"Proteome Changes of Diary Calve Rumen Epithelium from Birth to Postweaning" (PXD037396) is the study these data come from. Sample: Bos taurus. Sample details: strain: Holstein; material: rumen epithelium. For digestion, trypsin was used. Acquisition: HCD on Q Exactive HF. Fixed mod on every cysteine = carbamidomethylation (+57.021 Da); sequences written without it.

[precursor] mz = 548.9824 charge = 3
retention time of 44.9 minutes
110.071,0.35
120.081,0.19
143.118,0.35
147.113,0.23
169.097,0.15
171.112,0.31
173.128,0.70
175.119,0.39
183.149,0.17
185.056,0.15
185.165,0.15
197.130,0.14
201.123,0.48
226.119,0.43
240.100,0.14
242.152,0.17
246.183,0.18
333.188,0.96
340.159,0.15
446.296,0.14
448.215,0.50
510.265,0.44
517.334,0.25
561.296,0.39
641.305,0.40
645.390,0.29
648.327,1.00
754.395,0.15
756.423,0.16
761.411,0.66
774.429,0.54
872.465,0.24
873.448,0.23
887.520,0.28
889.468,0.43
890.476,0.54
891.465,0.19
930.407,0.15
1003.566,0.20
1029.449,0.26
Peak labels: y1 (147.11), a2 (173.13), b2 (201.12), y2 (246.18), y4 (446.30), y5 (517.33), y6 (645.39), y7-H2O (756.42), y7 (774.43), y8 (887.52)
Peptide: VTSLTQQLEQASIVK (90%)
Molecular formula: C71H125N19O25 | Mass error: +9.7 ppm | Share of listed intensity explained: 25% | Bond coverage: 8 of 14 | Protein: Desmoplakin (DSP, E1BKT9) | Measured neutral mass: 1643.925 Da